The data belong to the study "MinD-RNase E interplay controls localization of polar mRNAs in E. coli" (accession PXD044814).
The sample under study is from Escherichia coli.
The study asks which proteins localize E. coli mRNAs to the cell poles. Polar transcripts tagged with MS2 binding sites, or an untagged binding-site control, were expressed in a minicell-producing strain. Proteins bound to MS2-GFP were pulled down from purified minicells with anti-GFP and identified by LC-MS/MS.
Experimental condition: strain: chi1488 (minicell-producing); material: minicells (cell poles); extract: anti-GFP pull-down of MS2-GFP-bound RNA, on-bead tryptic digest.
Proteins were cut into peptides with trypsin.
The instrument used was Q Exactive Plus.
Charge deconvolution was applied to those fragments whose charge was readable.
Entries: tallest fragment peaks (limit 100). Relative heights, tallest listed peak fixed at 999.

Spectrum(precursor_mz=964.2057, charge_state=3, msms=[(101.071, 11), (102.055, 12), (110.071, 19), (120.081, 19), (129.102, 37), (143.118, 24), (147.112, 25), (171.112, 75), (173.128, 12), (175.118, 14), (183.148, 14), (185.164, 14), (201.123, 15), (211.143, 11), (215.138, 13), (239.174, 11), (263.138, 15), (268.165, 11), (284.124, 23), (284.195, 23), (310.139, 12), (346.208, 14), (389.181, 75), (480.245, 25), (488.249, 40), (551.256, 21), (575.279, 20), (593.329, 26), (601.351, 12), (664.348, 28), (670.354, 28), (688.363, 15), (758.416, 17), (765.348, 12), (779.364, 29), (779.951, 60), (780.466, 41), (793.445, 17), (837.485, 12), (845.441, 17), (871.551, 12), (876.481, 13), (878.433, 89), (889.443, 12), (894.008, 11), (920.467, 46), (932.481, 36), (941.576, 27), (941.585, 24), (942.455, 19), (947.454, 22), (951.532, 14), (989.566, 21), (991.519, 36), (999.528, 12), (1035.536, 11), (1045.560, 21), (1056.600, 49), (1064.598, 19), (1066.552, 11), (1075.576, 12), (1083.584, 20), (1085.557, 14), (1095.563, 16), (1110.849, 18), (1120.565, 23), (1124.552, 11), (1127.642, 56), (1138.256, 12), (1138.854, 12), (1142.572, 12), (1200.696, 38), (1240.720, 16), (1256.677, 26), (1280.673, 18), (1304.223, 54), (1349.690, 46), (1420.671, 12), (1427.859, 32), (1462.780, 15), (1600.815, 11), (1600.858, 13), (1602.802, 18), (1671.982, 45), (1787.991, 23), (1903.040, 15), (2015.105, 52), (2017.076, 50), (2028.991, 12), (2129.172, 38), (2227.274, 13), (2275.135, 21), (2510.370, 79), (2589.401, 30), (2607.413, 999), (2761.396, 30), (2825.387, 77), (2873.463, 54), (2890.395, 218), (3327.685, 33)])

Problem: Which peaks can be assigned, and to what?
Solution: y1 +K 147.11, y3 +AQ 346.21, y9 941.58, y10 +D 1056.60, y11 +A 1127.64, y12 +L 1240.72, y16 1600.86, y20 2015.11, y21 2+ +L 1064.60, y22 +V 2227.27, y25 +PDA 2510.37, y26 +P 2607.41, y26 2+ 1304.22, b2 +VA 171.11, b3 +L 284.20, b6 +PPD 593.33, y1-H2O 129.10, y20-NH3 2+ 999.53, y26-H2O 2589.40, a2 143.12, int TV-CO 173.13, int LP-CO 183.15, int TV 201.12, int LP 211.14, int LT 215.14, int PDA 284.12, int PPD 310.14, int PPDAV 480.25, Imm-Q 101.07

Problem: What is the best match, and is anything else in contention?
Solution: VALPPDAVLTVTLSDASLADAPSKVLAQK (0.99)

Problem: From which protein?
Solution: Uncharacterized lipoprotein YbaY (ybaY, P77717), residues 60 to 88.